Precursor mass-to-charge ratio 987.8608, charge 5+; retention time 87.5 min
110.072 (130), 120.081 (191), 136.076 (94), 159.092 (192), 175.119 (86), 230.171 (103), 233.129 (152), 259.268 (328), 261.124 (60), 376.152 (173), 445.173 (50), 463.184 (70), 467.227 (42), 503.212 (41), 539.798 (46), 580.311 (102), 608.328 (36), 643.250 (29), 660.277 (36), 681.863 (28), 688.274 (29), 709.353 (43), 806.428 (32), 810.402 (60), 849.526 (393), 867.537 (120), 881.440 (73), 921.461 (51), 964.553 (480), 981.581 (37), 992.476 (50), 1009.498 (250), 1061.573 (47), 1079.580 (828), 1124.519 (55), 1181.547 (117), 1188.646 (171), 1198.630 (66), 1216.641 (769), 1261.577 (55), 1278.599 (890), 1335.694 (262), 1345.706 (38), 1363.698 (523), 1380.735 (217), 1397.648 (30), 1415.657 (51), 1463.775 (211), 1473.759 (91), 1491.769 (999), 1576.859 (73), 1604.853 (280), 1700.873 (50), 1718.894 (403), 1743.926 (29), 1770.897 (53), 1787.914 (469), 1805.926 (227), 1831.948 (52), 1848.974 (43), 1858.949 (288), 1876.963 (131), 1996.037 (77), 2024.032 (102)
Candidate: [+229.1629]-FK[+229.1629]DNDHFQLNSAFPYDSWGELSAYDNHPGDQATELYER, probability 90%
Mods: a TMT 6/10/11-plex tag on the N-terminus and a TMT 6/10/11-plex tag on K2
Elemental formula: C216[13C]8H314N54[15N]2O71
Mass error: -4.3 ppm
Bond coverage: 15 of 37
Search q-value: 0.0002
Protein: Uncharacterized protein YteA (yteA, P42408)
Species: Bacillus subtilis
Neutral mass: 4934.268 Da
Explained peaks: immonium H = 110.07, immonium F = 120.08, immonium Y = 136.08, immonium W = 159.09, y1 = 175.12, whole tag = 230.17, int. PYD = 376.15, int. PYDS = 463.18, y3 = 467.23, b5(2+) = 539.80, y4 = 580.31, b6(2+) = 608.33, b7(2+) = 681.86, y5 = 709.35, y6 = 810.40, b3 = 849.53, y7 = 881.44, y8-17 = 992.48, y8 = 1009.50, b5-17 = 1061.57, y9 = 1124.52, y10 = 1181.55, b6-17 = 1198.63, y11-17 = 1261.58, y11 = 1278.60, b7-17 = 1345.71, y12-18 = 1397.65, y12 = 1415.66, b8-17 = 1473.76, b10-17 = 1700.87, b11-17 = 1787.91, b12-17 = 1858.95

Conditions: The sample is from Bacillus subtilis PY79. enzyme=trypsin. Spectra were acquired on Orbitrap Fusion.